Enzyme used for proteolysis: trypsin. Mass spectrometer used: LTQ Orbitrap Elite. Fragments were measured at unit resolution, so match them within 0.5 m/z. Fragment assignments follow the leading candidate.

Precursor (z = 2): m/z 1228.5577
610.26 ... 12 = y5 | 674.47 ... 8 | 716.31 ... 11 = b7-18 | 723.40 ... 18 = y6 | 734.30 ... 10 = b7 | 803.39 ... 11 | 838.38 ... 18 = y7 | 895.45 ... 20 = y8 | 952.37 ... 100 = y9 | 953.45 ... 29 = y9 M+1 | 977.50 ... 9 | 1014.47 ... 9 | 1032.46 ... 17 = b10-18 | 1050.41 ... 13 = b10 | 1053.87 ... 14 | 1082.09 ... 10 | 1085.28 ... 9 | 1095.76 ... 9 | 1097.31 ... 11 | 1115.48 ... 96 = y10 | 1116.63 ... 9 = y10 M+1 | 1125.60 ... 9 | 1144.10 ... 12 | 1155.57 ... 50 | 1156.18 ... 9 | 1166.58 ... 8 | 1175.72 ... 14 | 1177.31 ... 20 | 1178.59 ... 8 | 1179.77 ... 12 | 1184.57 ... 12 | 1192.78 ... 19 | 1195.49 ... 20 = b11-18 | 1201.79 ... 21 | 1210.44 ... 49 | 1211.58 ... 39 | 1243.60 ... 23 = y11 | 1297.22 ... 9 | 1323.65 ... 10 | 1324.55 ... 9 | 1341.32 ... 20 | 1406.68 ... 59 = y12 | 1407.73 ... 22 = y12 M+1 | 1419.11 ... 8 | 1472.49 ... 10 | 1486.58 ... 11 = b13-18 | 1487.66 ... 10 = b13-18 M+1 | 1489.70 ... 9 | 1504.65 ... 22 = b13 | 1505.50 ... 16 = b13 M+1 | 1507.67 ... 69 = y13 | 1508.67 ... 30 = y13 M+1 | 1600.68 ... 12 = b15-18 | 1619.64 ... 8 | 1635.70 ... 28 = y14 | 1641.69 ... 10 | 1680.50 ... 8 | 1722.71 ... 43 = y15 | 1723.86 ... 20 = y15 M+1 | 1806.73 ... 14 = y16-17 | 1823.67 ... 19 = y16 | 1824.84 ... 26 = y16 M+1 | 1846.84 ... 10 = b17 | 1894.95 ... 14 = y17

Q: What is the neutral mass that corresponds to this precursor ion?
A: Computed: 2455.101 Da. Method: (m/z − 1.00728) × 2.

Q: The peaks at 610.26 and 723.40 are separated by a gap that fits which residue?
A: The spacing of 113.14 matches leucine or isoleucine (L/I), whose residue mass is 113.08.

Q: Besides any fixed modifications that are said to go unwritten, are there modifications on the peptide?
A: No, none.

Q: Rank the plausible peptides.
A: AEMTEATSQTYQYGGDLTNTFK
Certainty: 90%